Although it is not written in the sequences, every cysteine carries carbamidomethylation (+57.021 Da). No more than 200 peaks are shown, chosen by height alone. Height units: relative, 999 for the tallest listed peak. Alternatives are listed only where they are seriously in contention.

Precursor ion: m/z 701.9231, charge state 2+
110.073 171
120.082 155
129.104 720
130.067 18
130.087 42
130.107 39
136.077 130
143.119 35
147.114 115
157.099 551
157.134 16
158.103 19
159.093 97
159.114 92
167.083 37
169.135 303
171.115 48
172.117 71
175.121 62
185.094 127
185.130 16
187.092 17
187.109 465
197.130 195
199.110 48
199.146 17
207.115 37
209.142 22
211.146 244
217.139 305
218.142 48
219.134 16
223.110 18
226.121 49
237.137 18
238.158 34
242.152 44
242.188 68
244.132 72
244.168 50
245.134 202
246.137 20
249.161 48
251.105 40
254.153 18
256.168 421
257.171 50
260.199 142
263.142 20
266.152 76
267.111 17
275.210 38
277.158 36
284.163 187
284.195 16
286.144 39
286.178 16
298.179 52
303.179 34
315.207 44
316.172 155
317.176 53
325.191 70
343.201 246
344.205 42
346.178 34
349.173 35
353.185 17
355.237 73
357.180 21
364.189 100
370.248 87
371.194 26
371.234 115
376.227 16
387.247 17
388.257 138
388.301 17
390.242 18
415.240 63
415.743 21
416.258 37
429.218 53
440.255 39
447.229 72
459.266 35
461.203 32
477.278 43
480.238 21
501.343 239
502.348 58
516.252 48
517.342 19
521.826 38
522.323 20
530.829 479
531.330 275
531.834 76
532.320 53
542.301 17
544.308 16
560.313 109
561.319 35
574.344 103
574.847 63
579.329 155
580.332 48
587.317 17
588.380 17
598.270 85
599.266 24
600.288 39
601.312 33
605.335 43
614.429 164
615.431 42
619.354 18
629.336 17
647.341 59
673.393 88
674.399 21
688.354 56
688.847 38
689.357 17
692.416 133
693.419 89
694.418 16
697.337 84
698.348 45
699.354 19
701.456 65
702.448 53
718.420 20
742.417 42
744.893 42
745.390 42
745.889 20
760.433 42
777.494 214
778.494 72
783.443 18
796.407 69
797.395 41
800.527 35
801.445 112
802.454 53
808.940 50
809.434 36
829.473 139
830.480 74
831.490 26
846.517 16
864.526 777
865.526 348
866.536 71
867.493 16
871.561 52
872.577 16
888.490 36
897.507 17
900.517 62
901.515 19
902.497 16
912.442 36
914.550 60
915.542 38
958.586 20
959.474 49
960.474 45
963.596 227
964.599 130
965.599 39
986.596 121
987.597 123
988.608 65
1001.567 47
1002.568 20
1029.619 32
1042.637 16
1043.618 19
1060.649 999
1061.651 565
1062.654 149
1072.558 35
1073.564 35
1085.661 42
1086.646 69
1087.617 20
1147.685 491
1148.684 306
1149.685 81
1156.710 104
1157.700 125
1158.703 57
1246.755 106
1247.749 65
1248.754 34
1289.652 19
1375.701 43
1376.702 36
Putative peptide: GVVSPVSYLLQLK [high]
Calculated monoisotopic mass: 1401.8232 Da
Precursor mass error: +6.1 ppm
Protein: Disintegrin and metalloproteinase domain-containing protein 30 (ADAM30, Q9UKF2)
Precursor neutral mass: 1401.832 Da
Stretches of unproven order: G1-V2
Fragment matches: a2 129.104, y1-NH3 130.087, a2+i 130.107, imm Y 136.077, y1 147.114, b2 157.099, b2+i 158.103, internal-VS-CO 159.114, internal-SP-H2O 167.083, internal-PV-CO 169.135, internal-SP 185.094, internal-VS 187.109, internal-PV 197.130, internal-VV 199.146, internal-SY-CO 223.110, b3-H2O 238.158, internal-LQ 242.152, y2-H2O 242.188, internal-YL-CO 249.161, internal-SY 251.105, b3 256.168, b3+i 257.171, y2 260.199, internal-VSP-H2O 266.152, internal-YL 277.158, internal-VSP 284.163, internal-VVS 286.178, a4 315.207, b4-H2O 325.191, b4 343.201, b4+i 344.205, internal-SYL-H2O 346.178, internal-LLQ 355.237, internal-SYL 364.189, y3-H2O 370.248, internal-SPVS 371.194, y3-NH3 371.234, y3 388.257, internal-YLL 390.242, b5 440.255, internal-PVSY 447.229, internal-SYLL 477.278, y4 501.343, y4+i 502.348, y9-H2O²⁺ 521.826, y9-H2O²⁺+i 522.323, y9²⁺ 530.829, y9²⁺+i 531.330, y9²⁺+2i 531.834, internal-PVSYL 560.313, internal-PVSYL+i 561.319, y10²⁺ 574.344, y10²⁺+i 574.847, y5 614.429, y5+i 615.431, internal-PVSYLL 673.393, internal-PVSYLL+i 674.399, y6 777.494, y6+i 778.494, y7-H2O 846.517, y7 864.526, y7+i 865.526, y7+2i 866.536, y8 963.596, y8+i 964.599, y8+2i 965.599, y9-H2O 1042.637, y9-NH3 1043.618, y9 1060.649, y9+i 1061.651, y9+2i 1062.654, y10 1147.685, y10+i 1148.684, y10+2i 1149.685, y11 1246.755, y11+i 1247.749, y11+2i 1248.754

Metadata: Organism: Homo sapiens. Precursor fragmentation: HCD.